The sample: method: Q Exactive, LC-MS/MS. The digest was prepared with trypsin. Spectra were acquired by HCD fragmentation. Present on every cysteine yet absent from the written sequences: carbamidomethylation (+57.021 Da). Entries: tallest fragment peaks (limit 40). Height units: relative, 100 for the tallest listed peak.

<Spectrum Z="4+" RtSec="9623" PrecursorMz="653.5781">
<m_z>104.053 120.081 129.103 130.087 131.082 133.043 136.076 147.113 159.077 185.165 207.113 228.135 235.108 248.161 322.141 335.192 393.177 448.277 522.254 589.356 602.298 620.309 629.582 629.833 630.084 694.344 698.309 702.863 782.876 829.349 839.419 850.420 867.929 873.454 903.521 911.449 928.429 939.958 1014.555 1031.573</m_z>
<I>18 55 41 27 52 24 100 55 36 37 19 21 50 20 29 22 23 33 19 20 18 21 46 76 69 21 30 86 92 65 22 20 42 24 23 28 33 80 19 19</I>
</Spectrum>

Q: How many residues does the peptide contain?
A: 25 amino acid residues.

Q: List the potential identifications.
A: SAYALGGLGSGICPNRETLMDLSTK [confident, 99%]

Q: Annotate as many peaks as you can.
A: 104.053 [imm. M]; 129.103 [y1-H2O]; 130.087 [y1-NH3]; 131.082 [a2]; 133.043 [imm. C(cam)]; 136.076 [imm. Y]; 147.113 [y1]; 159.077 [b2]; 207.113 [int. AY-CO]; 228.135 [int. LGG]; 235.108 [int. AY]; 248.161 [y2]; 322.141 [b3]; 335.192 [y3]; 393.177 [b4]; 448.277 [y4]; 522.254 [y13+++]; 602.298 [b7-H2O]; 620.309 [b7]; 694.344 [y6]; 702.863 [y12++]; 782.876 [y13++]; 839.419 [y14++]; 867.929 [y15++]; 911.449 [y16++]; 939.958 [y17++]
Probable second peptide in the scan: DVRDPDMVQNTVSELIK, charge 3, m/z 653.67; its peaks: 589.356 [y5]; 698.309 [b6]; 829.349 [b7]; 903.521 [y8]; 1031.573 [y9]